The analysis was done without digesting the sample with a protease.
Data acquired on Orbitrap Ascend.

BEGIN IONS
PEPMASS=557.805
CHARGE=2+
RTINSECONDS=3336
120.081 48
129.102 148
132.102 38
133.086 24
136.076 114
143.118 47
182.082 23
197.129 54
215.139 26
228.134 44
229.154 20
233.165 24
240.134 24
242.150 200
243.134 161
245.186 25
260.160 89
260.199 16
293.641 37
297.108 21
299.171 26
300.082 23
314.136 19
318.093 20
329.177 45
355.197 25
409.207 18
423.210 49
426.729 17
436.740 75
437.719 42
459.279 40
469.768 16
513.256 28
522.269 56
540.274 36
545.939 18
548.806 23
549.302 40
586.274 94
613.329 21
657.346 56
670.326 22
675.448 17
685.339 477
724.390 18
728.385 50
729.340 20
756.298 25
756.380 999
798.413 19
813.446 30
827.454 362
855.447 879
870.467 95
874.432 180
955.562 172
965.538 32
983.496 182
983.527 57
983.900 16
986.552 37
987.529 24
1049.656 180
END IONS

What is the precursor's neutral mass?
1113.595 Da, the result of (m/z minus 1.00728) times 2.

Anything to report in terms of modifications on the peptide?
No reportable modification.

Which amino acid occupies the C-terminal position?
Leucine or isoleucine, written L/I.

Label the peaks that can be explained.
m/z 756.380: b6+
m/z 855.447: b7+
m/z 685.339: b5+
m/z 827.454: a7+
m/z 242.150: y2-H2O+
m/z 243.134: y2-NH3+
m/z 136.076: immonium Y
m/z 586.274: b4+
m/z 260.160: y2+
m/z 657.346: a5+
m/z 728.385: a6+
m/z 423.210: b3+
m/z 228.134: internal VQ
m/z 132.102: y1+
m/z 293.641: b4++
m/z 299.171: internal AVQ

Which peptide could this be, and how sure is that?
1. REHYVAVQL | 99%

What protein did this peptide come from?
A-kinase anchor protein 9 (AKAP9, Q99996), residues 2855 to 2863.

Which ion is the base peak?
The peak at m/z 756.380 is the ion b6+, which here means the first 6 residues (REHYVA), charge 1+.

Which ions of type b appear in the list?
b3, b4, b5, b6 and b7.